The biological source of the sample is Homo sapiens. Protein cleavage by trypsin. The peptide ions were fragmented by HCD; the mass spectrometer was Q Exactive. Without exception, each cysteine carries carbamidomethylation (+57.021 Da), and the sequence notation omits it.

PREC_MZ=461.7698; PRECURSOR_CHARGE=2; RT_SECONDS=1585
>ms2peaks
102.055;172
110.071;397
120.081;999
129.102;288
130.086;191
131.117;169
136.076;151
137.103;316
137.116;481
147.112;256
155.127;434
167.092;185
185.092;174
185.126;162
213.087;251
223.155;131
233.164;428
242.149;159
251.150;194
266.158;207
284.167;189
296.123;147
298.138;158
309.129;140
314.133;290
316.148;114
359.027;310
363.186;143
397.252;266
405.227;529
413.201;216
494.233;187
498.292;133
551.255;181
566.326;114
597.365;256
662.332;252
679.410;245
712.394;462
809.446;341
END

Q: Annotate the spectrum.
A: 102.055 [imm E], 137.116 [y1-H2O+], 155.127 [y1+], 266.158 [y2-H2O+], 284.167 [y2+], 296.123 [int. PDT-H2O], 298.138 [int. DTV-H2O], 314.133 [int. PDT], 316.148 [int. DTV], 397.252 [y3+], 405.227 [y7++], 413.201 [int. PDTV], 597.365 [y5+], 712.394 [y6+], 809.446 [y7+]

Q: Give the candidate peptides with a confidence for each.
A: IPDTVLEK[Label:13C(6)15N(2)], secure, 99%

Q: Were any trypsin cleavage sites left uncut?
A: No site was missed.

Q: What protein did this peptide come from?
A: DNA-dependent protein kinase catalytic subunit (PRKDC, P78527), residues 166 to 173.

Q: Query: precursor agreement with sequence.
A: Theoretical m/z = 461.7704, thus error = -1.3 ppm.

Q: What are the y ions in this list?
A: y1, y2, y3, y5, y6 and y7.